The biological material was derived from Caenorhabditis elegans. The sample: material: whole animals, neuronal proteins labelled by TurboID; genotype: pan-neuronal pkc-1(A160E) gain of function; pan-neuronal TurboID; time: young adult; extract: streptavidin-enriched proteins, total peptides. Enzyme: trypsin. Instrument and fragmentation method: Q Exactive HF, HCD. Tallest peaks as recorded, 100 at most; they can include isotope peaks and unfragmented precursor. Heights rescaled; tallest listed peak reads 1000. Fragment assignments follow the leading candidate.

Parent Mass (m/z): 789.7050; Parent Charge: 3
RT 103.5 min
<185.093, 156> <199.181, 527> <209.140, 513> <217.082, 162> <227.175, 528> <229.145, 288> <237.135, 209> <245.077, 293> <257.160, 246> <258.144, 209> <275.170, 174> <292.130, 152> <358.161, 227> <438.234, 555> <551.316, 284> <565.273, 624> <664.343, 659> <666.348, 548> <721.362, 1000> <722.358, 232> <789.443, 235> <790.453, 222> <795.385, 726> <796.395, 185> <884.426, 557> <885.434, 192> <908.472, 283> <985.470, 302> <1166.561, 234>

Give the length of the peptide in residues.
It contains 20 residues.

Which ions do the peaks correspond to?
a2: 209.14
int(TD): 217.08
b2: 237.14
int(DE): 245.08
y2-H2O: 257.16
y2-NH3: 258.14
y2: 275.17
int(YQ): 292.13
int(LED): 358.16
y3: 438.23
y4: 551.32
b5: 565.27
b6: 664.34
y5: 666.35
b7: 721.36
y6: 795.39
y6 iso1: 796.40
b8: 884.43
b8 iso1: 885.43
y7: 908.47
b9: 985.47
y9: 1166.56

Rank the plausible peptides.
HVAEQVGYTTDEELEDLYQK - 0.99